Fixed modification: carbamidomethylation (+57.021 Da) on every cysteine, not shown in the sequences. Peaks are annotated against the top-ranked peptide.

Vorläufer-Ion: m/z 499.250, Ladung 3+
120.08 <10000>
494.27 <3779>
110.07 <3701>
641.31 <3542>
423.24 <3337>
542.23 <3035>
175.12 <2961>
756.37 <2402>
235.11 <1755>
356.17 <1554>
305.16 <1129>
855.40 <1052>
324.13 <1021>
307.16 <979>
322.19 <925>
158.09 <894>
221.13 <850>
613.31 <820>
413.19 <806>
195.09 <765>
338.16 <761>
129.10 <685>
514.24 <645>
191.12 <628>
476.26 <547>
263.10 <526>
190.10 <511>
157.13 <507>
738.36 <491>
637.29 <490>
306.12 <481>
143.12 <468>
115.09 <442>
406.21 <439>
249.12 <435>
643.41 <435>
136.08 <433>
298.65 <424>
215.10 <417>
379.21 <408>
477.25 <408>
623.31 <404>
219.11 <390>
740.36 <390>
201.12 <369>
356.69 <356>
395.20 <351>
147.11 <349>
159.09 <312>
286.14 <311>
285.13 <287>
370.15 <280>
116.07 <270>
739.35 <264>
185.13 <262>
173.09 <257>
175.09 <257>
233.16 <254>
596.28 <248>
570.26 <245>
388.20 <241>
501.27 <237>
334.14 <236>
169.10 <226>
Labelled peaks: imm H at 110.07, imm F at 120.08, y1-NH3 at 158.09, internal-AT at 173.09, y1 at 175.12, a2 at 191.12, internal-HG at 195.09, internal-VD at 215.10, b2 at 219.11, internal-TF-CO at 221.13, internal-DF-CO at 235.11, internal-TF at 249.12, internal-DF at 263.10, internal-FH at 285.13, internal-GEV at 286.14, y2-NH3 at 305.16, internal-HGE-H2O at 306.12, y2 at 322.19, internal-HGE at 324.13, internal-DFA at 334.14, b3-H2O at 338.16, b3 at 356.17, y3-NH3 at 406.21, b4 at 413.19, y3 at 423.24, y4-H2O at 476.26, y4-NH3 at 477.25, y4 at 494.27, a5 at 514.24, b5 at 542.23, y6-H2O at 738.36, y6-NH3 at 739.35, b7 at 740.36, y6 at 756.37, b8 at 855.40
Peptide call: AFHGEVVDFATFR
Match confidence: 99%
Not ruled out: none close
PTMs: none; Molecular formula: C70H98N18O19; Theoretical neutral mass: 1494.7256 Da; Explained intensity: 76%; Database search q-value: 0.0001; Neutral mass: 1494.728 Da

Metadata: Biological source: Escherichia coli. Digested with trypsin. Spectra were recorded on Q Exactive using HCD fragmentation.